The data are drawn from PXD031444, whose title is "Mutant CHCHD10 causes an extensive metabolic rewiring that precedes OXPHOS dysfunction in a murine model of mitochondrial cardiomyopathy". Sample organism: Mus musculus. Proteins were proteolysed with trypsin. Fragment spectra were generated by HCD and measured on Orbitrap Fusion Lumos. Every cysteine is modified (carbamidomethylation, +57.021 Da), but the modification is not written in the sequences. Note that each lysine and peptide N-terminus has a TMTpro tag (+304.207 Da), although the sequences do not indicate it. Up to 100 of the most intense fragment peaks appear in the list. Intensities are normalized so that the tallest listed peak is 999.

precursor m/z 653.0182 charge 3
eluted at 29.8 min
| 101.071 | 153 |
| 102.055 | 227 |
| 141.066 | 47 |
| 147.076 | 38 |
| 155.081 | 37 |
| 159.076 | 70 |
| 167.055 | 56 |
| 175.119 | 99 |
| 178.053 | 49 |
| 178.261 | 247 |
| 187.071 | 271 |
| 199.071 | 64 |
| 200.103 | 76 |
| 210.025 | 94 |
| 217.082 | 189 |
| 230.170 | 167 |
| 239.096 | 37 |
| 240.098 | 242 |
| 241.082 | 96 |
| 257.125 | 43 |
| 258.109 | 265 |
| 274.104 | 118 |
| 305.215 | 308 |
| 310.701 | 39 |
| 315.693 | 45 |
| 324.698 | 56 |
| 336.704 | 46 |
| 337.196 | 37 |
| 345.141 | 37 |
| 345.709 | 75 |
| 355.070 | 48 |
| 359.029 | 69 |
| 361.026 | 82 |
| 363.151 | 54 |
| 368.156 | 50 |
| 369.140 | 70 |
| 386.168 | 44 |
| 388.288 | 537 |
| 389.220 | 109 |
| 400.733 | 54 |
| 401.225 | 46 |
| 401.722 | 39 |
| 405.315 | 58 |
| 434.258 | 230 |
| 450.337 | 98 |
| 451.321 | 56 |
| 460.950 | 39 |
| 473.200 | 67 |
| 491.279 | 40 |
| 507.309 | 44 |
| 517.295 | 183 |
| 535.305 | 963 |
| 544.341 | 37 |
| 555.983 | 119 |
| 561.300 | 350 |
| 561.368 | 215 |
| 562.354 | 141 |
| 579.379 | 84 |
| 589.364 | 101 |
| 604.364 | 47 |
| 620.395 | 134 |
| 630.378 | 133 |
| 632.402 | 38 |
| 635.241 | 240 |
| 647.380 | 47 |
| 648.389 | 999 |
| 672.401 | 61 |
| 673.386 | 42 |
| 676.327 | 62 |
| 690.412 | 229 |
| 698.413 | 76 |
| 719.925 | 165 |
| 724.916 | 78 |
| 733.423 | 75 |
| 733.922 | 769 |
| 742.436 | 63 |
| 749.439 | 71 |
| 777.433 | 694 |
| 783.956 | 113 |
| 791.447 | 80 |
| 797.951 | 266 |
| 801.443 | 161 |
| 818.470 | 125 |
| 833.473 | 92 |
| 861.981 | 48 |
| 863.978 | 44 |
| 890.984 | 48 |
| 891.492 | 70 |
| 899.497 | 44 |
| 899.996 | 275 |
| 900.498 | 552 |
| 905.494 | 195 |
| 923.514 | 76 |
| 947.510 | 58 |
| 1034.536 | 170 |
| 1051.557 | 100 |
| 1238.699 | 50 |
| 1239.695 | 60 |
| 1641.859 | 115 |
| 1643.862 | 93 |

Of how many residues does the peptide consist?
Number of residues: 12.

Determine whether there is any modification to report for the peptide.
No, none.

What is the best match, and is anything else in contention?
ETIEQEKQAGES
Estimated confidence: 99%

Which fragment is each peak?
363.151 -> y4 | 923.514 -> y6 | 434.258 -> b1 | 535.305 -> b2 | 648.389 -> b3 | 777.433 -> b4 | 905.494 -> b5 | 1034.536 -> b6 | 733.922 -> b7^2 | 797.951 -> b8^2 | 833.473 -> b9^2 | 861.981 -> b10^2 | 217.082 -> y2-H2O | 274.104 -> y3-H2O | 345.141 -> y4-H2O | 473.200 -> y5-H2O | 517.295 -> b2-H2O | 630.378 -> b3-H2O | 724.916 -> b7-H2O^2 | 507.309 -> a2 | 620.395 -> a3 | 749.439 -> a4 | 240.098 -> int(AGE-H2O) | 257.125 -> int(QAG) | 258.109 -> int(AGE) | 386.168 -> int(QAGE) | 632.402 -> int(KQA) | 672.401 -> int(QEK-H2O) | 690.412 -> int(QEK) | 818.470 -> int(QEKQ) | 101.071 -> imm. Q | 102.055 -> imm. E | 305.215 -> cleaved tag

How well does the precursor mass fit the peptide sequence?
Calculated m/z: 653.0172; error: +1.6 ppm.

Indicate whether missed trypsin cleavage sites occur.
Yes; the enzyme missed 1, after K7.

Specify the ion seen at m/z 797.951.
Ion: b8^2. m/z: 797.951. Corresponds to the first 8 residues (ETIEQEKQ), charge 2+.